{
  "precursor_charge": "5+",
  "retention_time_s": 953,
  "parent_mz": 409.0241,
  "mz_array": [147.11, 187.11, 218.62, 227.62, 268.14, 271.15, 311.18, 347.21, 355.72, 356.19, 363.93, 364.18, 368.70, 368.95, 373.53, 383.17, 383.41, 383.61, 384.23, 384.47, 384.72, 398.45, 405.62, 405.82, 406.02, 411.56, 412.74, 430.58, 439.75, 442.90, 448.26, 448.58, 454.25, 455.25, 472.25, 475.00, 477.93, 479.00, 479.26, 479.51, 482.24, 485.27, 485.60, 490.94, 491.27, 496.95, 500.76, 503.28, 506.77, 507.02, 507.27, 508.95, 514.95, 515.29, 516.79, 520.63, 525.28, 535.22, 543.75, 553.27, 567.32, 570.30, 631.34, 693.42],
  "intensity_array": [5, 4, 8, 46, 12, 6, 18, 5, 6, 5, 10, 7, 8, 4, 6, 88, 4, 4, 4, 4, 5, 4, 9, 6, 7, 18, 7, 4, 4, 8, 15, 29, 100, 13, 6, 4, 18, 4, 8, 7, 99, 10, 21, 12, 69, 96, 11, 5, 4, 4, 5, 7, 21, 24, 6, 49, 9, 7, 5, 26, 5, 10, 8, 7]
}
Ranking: {"(-17.03)-QRDVAQARTHANPRGRPK": 0.99}
Modified residues: cyclisation to pyroglutamate on the N-terminus
Elemental formula: C84H141N35O25
Monoisotopic mass: 2040.0838 Da
Mass error: +0.2 ppm
Intensity explained: 46%
Backbone bonds with an ion: 11 of 17
Protein match: Apoptotic chromatin condensation inducer in the nucleus (ACIN1, Q9UKV3)
Position in protein: 611-628
Measured neutral mass: 2040.084 Da
Order not shown by the fragments: Q1-R2, Q6-A7, P13-P17
Matched peaks:
147.11	y1
355.72	y6++
412.74	y7++
448.26	y8++
516.79	y9++
567.32	y10++
430.58	y11+++
496.95	y13+++
520.63	y14+++
268.14	b2
383.17	b3
482.24	b4
553.27	b5
693.42	y6-NH3
347.21	y6-NH3++
439.75	y8-NH3++
525.28	a5
405.62	parent-NH3^5
311.18	int(PRG)
405.82	parent-NH3^5 13C
406.02	parent-NH3^5 13C2

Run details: Organism of origin: Homo sapiens. Sample conditions: strain: U2OS; treatment: hydroxyurea; time: 2 h; extract: His10-SUMO-2 conjugate purification (denaturing). Enzymatic digestion was performed using trypsin. Peptides were fragmented with HCD.